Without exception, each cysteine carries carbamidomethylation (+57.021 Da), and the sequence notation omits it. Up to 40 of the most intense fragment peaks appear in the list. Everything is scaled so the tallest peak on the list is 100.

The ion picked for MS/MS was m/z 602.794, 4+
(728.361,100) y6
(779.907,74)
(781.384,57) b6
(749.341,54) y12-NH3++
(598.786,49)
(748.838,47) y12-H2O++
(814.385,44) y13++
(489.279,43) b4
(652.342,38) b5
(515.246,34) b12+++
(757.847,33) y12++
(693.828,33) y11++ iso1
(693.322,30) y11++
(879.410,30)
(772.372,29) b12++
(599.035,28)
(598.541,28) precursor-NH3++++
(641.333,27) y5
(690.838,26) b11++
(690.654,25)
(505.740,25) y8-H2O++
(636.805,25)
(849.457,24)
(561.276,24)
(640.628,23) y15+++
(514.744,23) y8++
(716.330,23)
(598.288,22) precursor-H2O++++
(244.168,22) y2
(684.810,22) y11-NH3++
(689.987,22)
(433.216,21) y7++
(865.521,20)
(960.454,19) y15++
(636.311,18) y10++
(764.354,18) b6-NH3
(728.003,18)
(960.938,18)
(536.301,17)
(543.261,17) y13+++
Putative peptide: KVNFYEIENKDYHSFYSPK
Confidence: 0.99
PTMs: none; Cleavages seen: 11 of 18; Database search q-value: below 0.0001; Measured neutral mass: 2407.147 Da; Residues the ladder does not order: K1-F4, K10-D11, F15-S17, P18-K19

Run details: Material from Flavobacterium sp. F52 was analysed. Protein digestion was performed with trypsin. The measurements were made on Orbitrap Fusion.